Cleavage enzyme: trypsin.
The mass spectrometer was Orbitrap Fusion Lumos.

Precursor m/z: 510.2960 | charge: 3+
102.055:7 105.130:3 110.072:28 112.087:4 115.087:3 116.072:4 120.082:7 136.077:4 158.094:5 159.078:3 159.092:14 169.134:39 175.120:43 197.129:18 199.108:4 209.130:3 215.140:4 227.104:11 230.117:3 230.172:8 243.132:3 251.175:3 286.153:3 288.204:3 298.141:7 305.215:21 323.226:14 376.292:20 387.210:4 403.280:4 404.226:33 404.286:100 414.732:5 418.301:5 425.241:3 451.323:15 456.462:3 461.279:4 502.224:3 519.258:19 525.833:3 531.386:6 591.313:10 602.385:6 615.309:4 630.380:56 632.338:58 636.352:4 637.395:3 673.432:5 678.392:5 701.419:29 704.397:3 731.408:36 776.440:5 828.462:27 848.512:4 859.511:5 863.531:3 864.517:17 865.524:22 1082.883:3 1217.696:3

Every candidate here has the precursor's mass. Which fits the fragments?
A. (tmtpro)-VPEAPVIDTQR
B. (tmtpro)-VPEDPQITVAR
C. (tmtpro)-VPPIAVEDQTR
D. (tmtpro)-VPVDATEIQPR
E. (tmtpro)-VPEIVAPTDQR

Answer: A
Series b and y, matched ions: 10 for A, 3 for B, 4 for C, 2 for D and 4 for E.

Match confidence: 0.99
Peak assignments: 102.055 Imm-E, 112.087 Imm-R-NH3, 158.094 y1-NH3, 169.134 internal PV-CO, 175.120 y1, 197.129 internal PV, 199.108 internal PE-CO, 227.104 internal PE, 230.117 internal TQ, 286.153 y2-NH3, 298.141 internal PEA, 305.215 cleaved tag, 376.292 a1, 404.226 y3, 404.286 b1, 414.732 y7++, 425.241 internal PVID, 502.224 y4-NH3, 519.258 y4, 602.385 a3, 615.309 y5-NH3, 630.380 b3, 632.338 y5, 701.419 b4, 731.408 y6, 828.462 y7